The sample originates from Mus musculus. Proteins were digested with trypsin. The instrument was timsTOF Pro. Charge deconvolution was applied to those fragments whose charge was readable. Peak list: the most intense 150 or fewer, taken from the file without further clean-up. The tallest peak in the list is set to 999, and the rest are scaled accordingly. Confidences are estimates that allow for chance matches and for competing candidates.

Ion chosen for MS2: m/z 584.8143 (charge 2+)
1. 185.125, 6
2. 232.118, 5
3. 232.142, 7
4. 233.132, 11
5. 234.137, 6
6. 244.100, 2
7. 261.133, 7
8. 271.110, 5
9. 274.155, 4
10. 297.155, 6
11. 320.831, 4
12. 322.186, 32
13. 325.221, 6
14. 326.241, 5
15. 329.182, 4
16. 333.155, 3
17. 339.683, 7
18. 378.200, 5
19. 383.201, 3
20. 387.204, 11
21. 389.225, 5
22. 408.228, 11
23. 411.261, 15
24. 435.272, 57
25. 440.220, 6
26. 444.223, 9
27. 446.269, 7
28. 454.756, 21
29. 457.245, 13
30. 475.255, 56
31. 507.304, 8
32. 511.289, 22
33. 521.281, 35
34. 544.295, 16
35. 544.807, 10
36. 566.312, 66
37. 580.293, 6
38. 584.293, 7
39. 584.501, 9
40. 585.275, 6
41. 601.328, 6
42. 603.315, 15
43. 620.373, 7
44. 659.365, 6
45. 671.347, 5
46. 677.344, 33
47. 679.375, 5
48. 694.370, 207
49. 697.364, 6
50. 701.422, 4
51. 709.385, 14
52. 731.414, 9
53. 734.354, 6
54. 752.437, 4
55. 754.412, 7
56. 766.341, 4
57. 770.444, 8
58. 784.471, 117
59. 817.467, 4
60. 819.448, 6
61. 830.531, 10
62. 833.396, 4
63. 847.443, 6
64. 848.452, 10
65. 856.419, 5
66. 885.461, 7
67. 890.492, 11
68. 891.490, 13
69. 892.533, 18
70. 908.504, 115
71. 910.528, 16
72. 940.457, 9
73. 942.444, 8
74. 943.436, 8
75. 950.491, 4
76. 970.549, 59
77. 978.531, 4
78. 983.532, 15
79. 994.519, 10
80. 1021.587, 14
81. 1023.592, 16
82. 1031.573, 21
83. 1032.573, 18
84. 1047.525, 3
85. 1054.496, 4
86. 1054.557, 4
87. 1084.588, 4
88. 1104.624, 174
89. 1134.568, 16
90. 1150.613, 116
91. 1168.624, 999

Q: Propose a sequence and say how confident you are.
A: M[Oxidation]LK[hydroxyisobutyryl]QMLFR (fairly confident, 90%)

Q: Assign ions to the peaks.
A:
| m/z | ion |
|---|---|
| 322.186 | y2 +FR |
| 435.272 | y3 +L |
| 566.312 | y4 +M |
| 694.370 | y5 +Q |
| 908.504 | y6 +K[hydroxyisobutyryl] |
| 454.756 | y6(2+) |
| 1021.587 | y7 +L |
| 475.255 | b3 +M[Oxidation]LK[hydroxyisobutyryl] |
| 603.315 | b4 +Q |
| 734.354 | b5 +M |
| 847.443 | b6 +L |
| 994.519 | b7 +F |
| 677.344 | y5-NH3 |
| 411.261 | b3-CH4SO |
| 457.245 | b3-H2O |
| 233.132 | a2 |
| 819.448 | a6 |
| 1168.624 | p |